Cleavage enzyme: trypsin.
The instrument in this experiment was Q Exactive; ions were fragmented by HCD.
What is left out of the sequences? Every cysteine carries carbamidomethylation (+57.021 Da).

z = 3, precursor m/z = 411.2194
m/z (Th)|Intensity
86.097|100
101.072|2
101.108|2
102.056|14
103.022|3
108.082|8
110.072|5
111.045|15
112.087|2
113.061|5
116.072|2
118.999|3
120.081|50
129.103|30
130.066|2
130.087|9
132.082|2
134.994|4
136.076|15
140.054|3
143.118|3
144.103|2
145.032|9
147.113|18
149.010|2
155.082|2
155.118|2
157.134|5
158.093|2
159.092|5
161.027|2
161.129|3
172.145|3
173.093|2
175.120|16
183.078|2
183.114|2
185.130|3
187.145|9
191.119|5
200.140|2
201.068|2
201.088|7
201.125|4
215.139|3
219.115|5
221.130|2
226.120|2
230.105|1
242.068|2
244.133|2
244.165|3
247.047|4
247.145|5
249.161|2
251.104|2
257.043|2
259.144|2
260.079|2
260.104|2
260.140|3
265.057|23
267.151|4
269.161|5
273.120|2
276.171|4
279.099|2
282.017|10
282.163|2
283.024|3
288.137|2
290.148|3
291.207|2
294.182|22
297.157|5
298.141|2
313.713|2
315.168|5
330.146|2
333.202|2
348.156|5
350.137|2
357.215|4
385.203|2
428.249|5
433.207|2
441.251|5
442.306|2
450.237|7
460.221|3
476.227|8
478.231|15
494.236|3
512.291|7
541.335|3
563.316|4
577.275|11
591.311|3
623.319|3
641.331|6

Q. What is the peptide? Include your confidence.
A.
1. KADYIEAFFK (prob. 99%)

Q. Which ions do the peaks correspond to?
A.
86.097,immonium L/I
101.108,a1
102.056,immonium E
120.081,immonium F
129.103,y1-H2O
130.087,y1-NH3
136.076,immonium Y
147.113,y1
172.145,a2
173.093,internal-EA-CO
183.078,internal-EA-H2O
183.114,b2-NH3
191.119,internal-AF-CO
200.140,b2
201.088,internal-EA
219.115,internal-AF
221.130,y3++
251.104,internal-DY-CO
276.171,y2-H2O
279.099,internal-DY
294.182,y2
297.157,b3-H2O
298.141,b3-NH3
315.168,b3
330.146,internal-EAF-H2O
348.156,internal-EAF
350.137,internal-ADY
441.251,y3
450.237,y7-H2O++
460.221,b4-H2O
478.231,b4
512.291,y4
591.311,b5
623.319,y5-H2O
641.331,y5

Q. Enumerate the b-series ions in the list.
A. b2, b3, b4 and b5.

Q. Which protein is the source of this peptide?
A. superoxide dismutase (sod, Q1PY88, Kuenenia stuttgartiensis), residues 208 to 217.

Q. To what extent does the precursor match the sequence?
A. The mass error is +6.4 ppm, as the calculated m/z is 411.2168.